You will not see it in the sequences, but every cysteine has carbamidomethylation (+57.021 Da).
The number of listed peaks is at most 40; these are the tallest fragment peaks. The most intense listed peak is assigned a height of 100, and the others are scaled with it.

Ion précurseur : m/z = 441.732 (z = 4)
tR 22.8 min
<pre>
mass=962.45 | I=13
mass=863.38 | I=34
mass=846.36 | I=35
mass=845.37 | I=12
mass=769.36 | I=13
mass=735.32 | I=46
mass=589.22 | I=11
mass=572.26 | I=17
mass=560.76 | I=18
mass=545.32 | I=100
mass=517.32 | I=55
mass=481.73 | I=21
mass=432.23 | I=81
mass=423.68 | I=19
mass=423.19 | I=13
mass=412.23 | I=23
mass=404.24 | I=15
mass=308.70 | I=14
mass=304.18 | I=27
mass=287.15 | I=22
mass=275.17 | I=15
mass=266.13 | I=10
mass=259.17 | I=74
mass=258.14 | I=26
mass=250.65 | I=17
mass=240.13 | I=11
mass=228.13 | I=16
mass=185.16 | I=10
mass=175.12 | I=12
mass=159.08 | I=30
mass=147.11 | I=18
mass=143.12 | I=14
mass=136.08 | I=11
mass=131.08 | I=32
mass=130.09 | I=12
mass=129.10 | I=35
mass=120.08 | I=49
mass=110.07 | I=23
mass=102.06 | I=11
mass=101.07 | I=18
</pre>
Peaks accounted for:
y_1	147.11
y_2	275.17
y_3	412.23
y_4	572.26
y_5	735.32
y_6	863.38
y_7	962.45
y_7(2+)	481.73
y_9(2+)	560.76
b_2	304.18
b_3	432.23
b_4	545.32
y_1-H2O	129.10
y_1-NH3	130.09
y_2-NH3	258.14
y_6-NH3	846.36
y_6-NH3(2+)	423.68
b_2-NH3	287.15
a_3	404.24
a_4	517.32
internal-SA-CO	131.08
internal-SA	159.08
internal-VQ	228.13
internal-HQ	266.13
internal-QYCH	589.22
Imm-Q	101.07
Imm-H	110.07
Imm-F	120.08
Imm-Y	136.08
Peptide call: FRQIVSAVQYCHQK, very strong
Mods: only the fixed ones; Molecular formula: C78H122N24O21S; Monoisotopic mass: 1762.8937 Da; Explained intensity: 80%; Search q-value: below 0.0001; Residues the ladder does not order: F1-R2, S6-A7

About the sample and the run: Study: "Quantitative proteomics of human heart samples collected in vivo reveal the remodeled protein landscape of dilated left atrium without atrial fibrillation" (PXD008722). The sample under study is from Homo sapiens. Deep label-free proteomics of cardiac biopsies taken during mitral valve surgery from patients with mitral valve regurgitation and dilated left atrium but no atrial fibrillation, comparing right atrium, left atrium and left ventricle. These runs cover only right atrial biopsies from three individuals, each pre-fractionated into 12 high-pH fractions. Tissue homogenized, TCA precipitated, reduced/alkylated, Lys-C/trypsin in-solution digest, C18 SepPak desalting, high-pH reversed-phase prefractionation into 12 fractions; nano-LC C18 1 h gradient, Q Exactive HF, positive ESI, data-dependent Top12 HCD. Recorded for this sample: material: right atrium biopsy; clinical group: mitral valve regurgitation; fraction: 6. Proteins were cut into peptides with trypsin. Fragment ions were generated by HCD.